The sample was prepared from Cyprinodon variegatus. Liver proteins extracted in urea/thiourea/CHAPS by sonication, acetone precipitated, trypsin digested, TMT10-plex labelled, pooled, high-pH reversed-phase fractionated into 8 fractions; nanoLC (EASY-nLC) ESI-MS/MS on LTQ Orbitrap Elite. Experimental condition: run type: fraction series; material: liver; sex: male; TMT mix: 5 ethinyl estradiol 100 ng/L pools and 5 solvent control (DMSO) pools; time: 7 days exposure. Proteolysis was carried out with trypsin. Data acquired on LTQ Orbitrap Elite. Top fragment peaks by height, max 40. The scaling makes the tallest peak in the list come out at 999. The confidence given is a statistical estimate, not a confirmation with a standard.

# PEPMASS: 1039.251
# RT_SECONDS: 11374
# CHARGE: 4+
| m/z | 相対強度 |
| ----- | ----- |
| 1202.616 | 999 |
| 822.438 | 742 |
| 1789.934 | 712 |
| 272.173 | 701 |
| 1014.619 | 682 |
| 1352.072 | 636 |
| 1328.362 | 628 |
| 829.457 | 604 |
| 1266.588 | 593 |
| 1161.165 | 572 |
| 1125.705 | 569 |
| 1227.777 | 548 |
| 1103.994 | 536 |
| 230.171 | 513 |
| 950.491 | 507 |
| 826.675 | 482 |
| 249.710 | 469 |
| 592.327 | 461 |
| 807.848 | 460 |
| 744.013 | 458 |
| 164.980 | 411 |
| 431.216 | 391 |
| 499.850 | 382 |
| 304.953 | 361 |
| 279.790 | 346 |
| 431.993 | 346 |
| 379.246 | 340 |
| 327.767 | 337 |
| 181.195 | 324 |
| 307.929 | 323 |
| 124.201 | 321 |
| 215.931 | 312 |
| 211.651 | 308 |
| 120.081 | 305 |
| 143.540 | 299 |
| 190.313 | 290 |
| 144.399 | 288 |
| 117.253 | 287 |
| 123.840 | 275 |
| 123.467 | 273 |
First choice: [TMT6plex]-AQYMVQPLAYHTPDC[Carbamidomethyl]NC[Carbamidomethyl]QGFIDLPEFPFALEPR [0.60]
Fragment ions: 120.081 [Imm-F]; 230.171 [tag ion]; 272.173 [y2]; 592.327 [b3]; 822.438 [b5]; 829.457 [y7]; 950.491 [b6]; 1202.616 [y10]